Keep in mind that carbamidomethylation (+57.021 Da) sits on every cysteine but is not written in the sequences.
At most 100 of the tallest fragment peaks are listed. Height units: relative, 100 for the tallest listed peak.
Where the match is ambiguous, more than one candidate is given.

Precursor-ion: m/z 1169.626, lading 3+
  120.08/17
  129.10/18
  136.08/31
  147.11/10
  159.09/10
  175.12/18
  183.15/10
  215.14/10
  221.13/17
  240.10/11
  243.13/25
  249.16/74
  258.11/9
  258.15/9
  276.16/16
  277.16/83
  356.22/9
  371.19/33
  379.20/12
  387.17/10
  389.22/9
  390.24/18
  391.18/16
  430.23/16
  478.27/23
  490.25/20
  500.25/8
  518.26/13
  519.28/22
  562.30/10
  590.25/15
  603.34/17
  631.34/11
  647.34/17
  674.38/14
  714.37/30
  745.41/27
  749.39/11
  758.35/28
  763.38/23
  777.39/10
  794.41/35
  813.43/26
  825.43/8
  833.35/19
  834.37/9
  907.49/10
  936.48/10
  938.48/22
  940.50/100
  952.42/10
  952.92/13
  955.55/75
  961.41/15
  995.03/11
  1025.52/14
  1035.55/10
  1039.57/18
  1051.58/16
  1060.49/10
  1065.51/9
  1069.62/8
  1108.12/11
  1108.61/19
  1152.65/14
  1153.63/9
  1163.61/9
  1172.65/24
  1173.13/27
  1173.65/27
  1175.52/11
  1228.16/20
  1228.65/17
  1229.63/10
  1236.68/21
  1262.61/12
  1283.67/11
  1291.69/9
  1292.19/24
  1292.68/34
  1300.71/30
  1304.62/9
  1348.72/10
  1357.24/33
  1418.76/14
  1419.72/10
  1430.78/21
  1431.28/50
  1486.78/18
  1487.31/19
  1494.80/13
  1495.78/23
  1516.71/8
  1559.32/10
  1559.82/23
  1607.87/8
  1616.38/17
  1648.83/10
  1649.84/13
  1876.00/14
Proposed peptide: YILEQFLQQELLINITEHELVPEHVVMTK (0.99)
Share of listed intensity explained: 59%
Backbone bonds with an ion: 20 of 28
Source protein: DNA-directed RNA polymerases I, II, and III subunit RPABC1 (POLR2E, P19388)
What each peak is: y8 at 940.50, b2 at 277.16, a2 at 249.16, y24^2 M+1 at 1431.28, b6 at 794.41, b10 at 1292.68, int(LEQ) at 371.19, y23^2 at 1357.24, imm(Y) at 136.08, y22^2 at 1300.71, int(LE) at 243.13, y22-17^2 at 1292.19, y20^2 at 1172.65, y26^2 M+1 at 1559.82, y4 at 478.27, y16^2 at 938.48, b4 at 519.28, y21^2 at 1236.68, y24^2 at 1430.78, y21-17^2 at 1228.16, y19^2 M+1 at 1108.61, y1-18 at 129.10, b3 at 390.24, y9 at 1039.57, b5 at 647.34, imm(F) at 120.08, y18^2 at 1051.58, y10 at 1152.65, y12 at 1418.76, y16 at 1876.00, int(LEQF) at 518.26, y25^2 at 1494.80, y14 M+1 at 1649.84, y3 at 379.20, y17^2 at 995.03, y19^2 at 1108.12, int(EQ-18) at 240.10, y23-17^2 at 1348.72, y26^2 at 1559.32, int(IT) at 215.14, b7 at 907.49, b6-17 at 777.39, b8 at 1035.55, y14 at 1648.83, int(PEHVV) at 562.30, y1 at 147.11, y22-18^2 at 1291.69, int(EQ) at 258.11, b9 at 1163.61, int(QFL) at 389.22, int(ILE) at 356.22, y7-18 at 825.43

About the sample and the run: Sample origin: Homo sapiens. The proteins were cleaved with trypsin. Acquired with HCD fragmentation.